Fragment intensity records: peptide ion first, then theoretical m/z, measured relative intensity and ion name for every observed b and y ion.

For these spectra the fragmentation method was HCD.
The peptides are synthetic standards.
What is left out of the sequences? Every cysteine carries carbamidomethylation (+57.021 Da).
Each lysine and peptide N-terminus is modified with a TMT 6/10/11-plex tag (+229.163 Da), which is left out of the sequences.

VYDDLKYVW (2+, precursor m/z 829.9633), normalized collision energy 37
{205.097, 6} <y(1)>
{329.239, 44} <b(1)>
{492.302, 17} <b(2)>
{596.853, 74} <b(6)²⁺>
{607.329, 54} <b(3)>
{678.384, 71} <b(7)²⁺>
{722.356, 100} <b(4)>
{727.918, 47} <b(8)²⁺>
{824.487, 16} <y(4)>
{835.440, 25} <b(5)>
{937.571, 33} <y(5)>
{1052.598, 19} <y(6)>
{1330.688, 30} <y(8)>

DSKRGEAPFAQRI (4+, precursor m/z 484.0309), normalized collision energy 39
{132.102, 9} <y(1)>
{288.203, 4} <y(2)>
{315.868, 26} <b(4)³⁺>
{334.875, 13} <b(5)³⁺>
{345.197, 61} <b(1)>
{366.214, 17} <y(6)²⁺>
{377.889, 100} <b(6)³⁺>
{395.247, 35} <b(3)²⁺>
{401.568, 39} <b(7)³⁺>
{416.262, 17} <y(3)>
{432.229, 9} <b(2)>
{433.919, 52} <b(8)³⁺>
{482.942, 57} <b(9)³⁺>
{487.299, 61} <y(4)>
{501.298, 9} <y(11)³⁺>
{506.621, 48} <b(10)³⁺>
{530.309, 30} <y(12)³⁺>
{549.307, 48} <b(11)³⁺>
{566.330, 22} <b(6)²⁺>
{601.848, 17} <b(7)²⁺>
{634.367, 52} <y(5)>
{650.375, 9} <b(8)²⁺>
{723.909, 26} <b(9)²⁺>
{731.420, 61} <y(6)>
{759.427, 13} <b(10)²⁺>
{802.457, 17} <y(7)>
{988.521, 9} <y(9)>

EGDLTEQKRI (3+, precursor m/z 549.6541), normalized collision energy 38
{288.203, 3} <y(2)>
{359.213, 12} <b(1)>
{387.263, 24} <y(4)²⁺>
{416.234, 3} <b(2)>
{502.309, 27} <y(6)²⁺>
{531.261, 100} <b(3)>
{558.851, 85} <y(7)²⁺>
{616.364, 3} <y(8)²⁺>
{644.345, 30} <b(4)>
{644.875, 18} <y(9)²⁺>
{680.380, 18} <b(8)²⁺>
{874.436, 12} <b(6)>

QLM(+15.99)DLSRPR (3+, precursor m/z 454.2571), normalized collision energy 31
{175.119, 8} <y(1)>
{214.640, 2} <y(3)²⁺>
{258.156, 3} <y(4)²⁺>
{272.172, 10} <y(2)>
{314.698, 100} <y(5)²⁺>
{358.229, 17} <b(1)>
{372.212, 3} <y(6)²⁺>
{471.313, 16} <b(2)>
{502.271, 1} <y(8)²⁺>
{515.305, 4} <y(4)>
{545.300, 2} <b(7)²⁺>
{593.826, 2} <b(8)²⁺>
{618.348, 1} <b(3)>
{628.389, 2} <y(5)>
{733.375, 12} <b(4)>
{743.416, 1} <y(6)>

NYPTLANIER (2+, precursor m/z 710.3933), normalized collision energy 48
{175.119, 75} <y(1)>
{304.162, 9} <y(2)>
{344.213, 100} <b(1)>
{417.246, 6} <y(3)>
{507.276, 52} <b(2)>
{531.289, 4} <y(4)>
{602.326, 7} <y(5)>
{604.329, 3} <b(3)>
{705.377, 27} <b(4)>
{715.410, 4} <y(6)>
{816.457, 3} <y(7)>
{818.461, 10} <b(5)>
{889.498, 5} <b(6)>
{913.510, 10} <y(8)>
{1003.541, 3} <b(7)>
{1076.573, 2} <y(9)>

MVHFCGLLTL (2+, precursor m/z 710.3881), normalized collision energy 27
{233.150, 6} <y(2)>
{346.234, 2} <y(3)>
{452.722, 8} <b(5)²⁺>
{460.279, 2} <b(2)>
{481.233, 32} <b(6)²⁺>
{537.775, 100} <b(7)²⁺>
{594.317, 68} <b(8)²⁺>
{597.338, 8} <b(3)>
{644.841, 26} <b(9)²⁺>
{676.370, 2} <y(6)>
{744.406, 6} <b(4)>
{904.437, 3} <b(5)>
{961.459, 2} <b(6)>
{1074.543, 5} <b(7)>
{1187.627, 2} <b(8)>

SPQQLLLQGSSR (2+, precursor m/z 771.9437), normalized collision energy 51
{175.119, 64} <y(1)>
{262.151, 15} <y(2)>
{317.202, 100} <b(1)>
{349.183, 6} <y(3)>
{406.204, 19} <y(4)>
{414.255, 4} <b(2)>
{534.263, 11} <y(5)>
{542.314, 68} <b(3)>
{647.347, 12} <y(6)>
{670.372, 78} <b(4)>
{760.431, 9} <y(7)>
{783.456, 20} <b(5)>
{873.515, 5} <y(8)>
{896.540, 4} <b(6)>
{1001.574, 2} <y(9)>
{1226.685, 2} <y(11)>

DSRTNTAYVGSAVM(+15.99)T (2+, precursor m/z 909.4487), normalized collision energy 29
{120.066, 1} <y(1)>
{267.101, 53} <y(2)>
{345.197, 39} <b(1)>
{366.169, 13} <y(3)>
{432.229, 1} <b(2)>
{437.206, 2} <y(4)>
{488.256, 6} <b(7)²⁺>
{524.238, 1} <y(5)>
{569.788, 19} <b(8)²⁺>
{581.260, 4} <y(6)>
{588.330, 3} <b(3)>
{619.322, 21} <b(9)²⁺>
{647.833, 15} <b(10)²⁺>
{680.328, 3} <y(7)>
{691.349, 51} <b(11)²⁺>
{726.868, 100} <b(12)²⁺>
{776.402, 92} <b(13)²⁺>
{803.421, 3} <b(5)>
{843.392, 2} <y(8)>
{849.920, 33} <b(14)²⁺>
{904.469, 7} <b(6)>
{975.506, 5} <b(7)>
{1138.569, 10} <b(8)>
{1237.637, 11} <b(9)>
{1294.659, 4} <b(10)>
{1381.691, 4} <b(11)>
{1452.728, 10} <b(12)>
{1473.700, 4} <y(14)>
{1551.797, 7} <b(13)>

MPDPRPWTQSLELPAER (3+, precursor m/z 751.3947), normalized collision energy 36
{175.119, 5} <y(1)>
{361.211, 9} <b(1)>
{472.251, 2} <y(4)>
{573.290, 54} <b(3)>
{585.336, 4} <y(5)>
{713.870, 1} <y(12)²⁺>
{714.378, 2} <y(6)>
{827.462, 1} <y(7)>
{834.424, 2} <b(12)²⁺>
{840.447, 100} <y(14)²⁺>
{914.494, 2} <y(8)>
{1042.553, 2} <y(9)>
{1143.600, 3} <y(10)>
{1329.680, 1} <y(11)>
{1426.733, 11} <y(12)>

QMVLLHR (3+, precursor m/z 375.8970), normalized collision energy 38
{156.593, 4} <y(2)²⁺>
{175.119, 34} <y(1)>
{213.135, 2} <y(3)²⁺>
{312.178, 21} <y(2)>
{358.229, 100} <b(1)>
{425.262, 28} <y(3)>
{489.269, 53} <b(2)>
{538.346, 23} <y(4)>
{588.338, 16} <b(3)>
{637.414, 3} <y(5)>
{701.422, 2} <b(4)>

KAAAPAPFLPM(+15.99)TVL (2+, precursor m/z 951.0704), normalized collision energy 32
{231.170, 1} <y(2)>
{332.218, 1} <y(3)>
{479.253, 2} <y(4)>
{533.345, 11} <b(7)²⁺>
{576.306, 55} <y(5)>
{587.428, 12} <b(1)>
{606.879, 100} <b(8)²⁺>
{658.465, 9} <b(2)>
{663.421, 90} <b(9)²⁺>
{689.390, 3} <y(6)>
{711.947, 3} <b(10)²⁺>
{729.502, 18} <b(3)>
{785.465, 5} <b(11)²⁺>
{800.539, 49} <b(4)>
{835.989, 4} <b(12)²⁺>
{885.523, 1} <b(13)²⁺>
{897.592, 3} <b(5)>
{933.511, 3} <y(8)>
{968.629, 39} <b(6)>
{1101.601, 1} <y(10)>
{1212.750, 26} <b(8)>
{1325.835, 48} <b(9)>

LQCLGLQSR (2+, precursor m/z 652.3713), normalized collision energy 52
{175.119, 78} <y(1)>
{262.151, 19} <y(2)>
{343.254, 94} <b(1)>
{390.210, 9} <y(3)>
{471.313, 100} <b(2)>
{503.294, 5} <y(4)>
{560.315, 12} <y(5)>
{631.344, 68} <b(3)>
{673.399, 8} <y(6)>
{744.428, 18} <b(4)>
{801.449, 26} <b(5)>
{833.430, 5} <y(7)>
{961.488, 2} <y(8)>

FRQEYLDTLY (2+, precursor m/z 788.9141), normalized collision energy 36
{182.081, 4} <y(1)>
{295.165, 3} <y(2)>
{377.239, 1} <b(1)>
{477.256, 8} <b(5)²⁺>
{533.340, 2} <b(2)>
{533.798, 7} <b(6)²⁺>
{591.311, 100} <b(7)²⁺>
{641.835, 21} <b(8)²⁺>
{698.377, 6} <b(9)²⁺>
{790.441, 5} <b(4)>
{953.504, 6} <b(5)>
{1066.588, 3} <b(6)>
{1181.615, 26} <b(7)>
{1282.663, 8} <b(8)>

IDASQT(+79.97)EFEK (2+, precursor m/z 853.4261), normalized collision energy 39
{343.254, 35} <b(1)>
{376.276, 81} <y(1)>
{458.281, 100} <b(2)>
{505.318, 21} <y(2)>
{529.318, 31} <b(3)>
{616.350, 23} <b(4)>
{652.387, 29} <y(3)>
{744.409, 18} <b(5)>
{781.429, 18} <y(4)>